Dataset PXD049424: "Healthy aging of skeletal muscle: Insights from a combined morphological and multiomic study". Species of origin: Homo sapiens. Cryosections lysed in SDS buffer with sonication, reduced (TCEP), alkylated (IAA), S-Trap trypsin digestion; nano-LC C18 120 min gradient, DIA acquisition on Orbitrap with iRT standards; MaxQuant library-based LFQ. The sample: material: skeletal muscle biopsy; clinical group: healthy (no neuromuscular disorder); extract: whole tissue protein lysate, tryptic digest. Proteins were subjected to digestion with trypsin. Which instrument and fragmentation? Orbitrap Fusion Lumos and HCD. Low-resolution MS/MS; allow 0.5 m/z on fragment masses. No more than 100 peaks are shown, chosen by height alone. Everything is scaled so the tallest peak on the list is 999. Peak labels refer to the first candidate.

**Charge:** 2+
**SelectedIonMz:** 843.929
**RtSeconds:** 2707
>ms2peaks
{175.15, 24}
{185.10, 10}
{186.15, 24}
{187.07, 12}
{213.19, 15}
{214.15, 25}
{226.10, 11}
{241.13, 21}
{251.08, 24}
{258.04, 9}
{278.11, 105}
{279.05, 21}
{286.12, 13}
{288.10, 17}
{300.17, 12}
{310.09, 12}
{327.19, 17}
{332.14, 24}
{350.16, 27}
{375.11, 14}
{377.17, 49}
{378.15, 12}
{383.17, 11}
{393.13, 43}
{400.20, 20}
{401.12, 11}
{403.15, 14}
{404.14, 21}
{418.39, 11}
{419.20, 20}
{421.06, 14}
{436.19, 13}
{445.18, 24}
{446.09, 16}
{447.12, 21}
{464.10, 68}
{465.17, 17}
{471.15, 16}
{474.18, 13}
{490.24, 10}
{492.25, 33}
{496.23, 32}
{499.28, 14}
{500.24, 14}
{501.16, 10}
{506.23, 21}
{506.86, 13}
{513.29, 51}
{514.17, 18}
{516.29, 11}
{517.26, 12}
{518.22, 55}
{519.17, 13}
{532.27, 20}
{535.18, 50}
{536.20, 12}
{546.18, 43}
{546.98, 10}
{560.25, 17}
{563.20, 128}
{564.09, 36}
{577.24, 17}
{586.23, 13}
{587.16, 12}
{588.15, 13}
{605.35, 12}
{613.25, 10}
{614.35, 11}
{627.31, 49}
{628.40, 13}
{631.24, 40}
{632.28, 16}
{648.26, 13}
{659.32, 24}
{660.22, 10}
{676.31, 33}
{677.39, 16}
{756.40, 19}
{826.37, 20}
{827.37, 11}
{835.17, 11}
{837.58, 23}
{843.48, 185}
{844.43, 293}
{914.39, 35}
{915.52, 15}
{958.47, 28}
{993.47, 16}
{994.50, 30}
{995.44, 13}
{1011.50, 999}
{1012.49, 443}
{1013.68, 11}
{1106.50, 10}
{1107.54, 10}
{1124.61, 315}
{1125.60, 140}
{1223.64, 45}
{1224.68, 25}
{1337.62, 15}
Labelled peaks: 175.15 y1; 332.14 b3-H2O; 350.16 b3; 447.12 b4-NH3; 464.10 b4; 465.17 b4 isotope; 496.23 y4-NH3; 506.23 y9(2+); 513.29 y4; 514.17 y4 isotope; 535.18 a5; 546.18 b5-NH3; 563.20 b5; 564.09 b5 isotope; 627.31 y5; 628.40 y5 isotope; 659.32 b6-NH3; 660.22 b6-NH3 isotope; 676.31 b6; 677.39 b6 isotope; 994.50 y9-NH3; 995.44 y9-NH3 isotope; 1011.50 y9; 1012.49 y9 isotope; 1124.61 y10; 1125.60 y10 isotope; 1223.64 y11; 1224.68 y11 isotope
Leading candidate: ADYNVLPASENPQLR (prob. 0.99)
PTMs: none
Chemical formula: C73H115N21O25
Matched intensity: 60%
Bond coverage: 7 of 14
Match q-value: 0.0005
From protein: Nebulin (NEB, P20929)
Location: 359-373
Species: Homo sapiens
Observed mass: 1685.843 Da
Order taken from the database: A1-Y3, P7-E10, P12-L14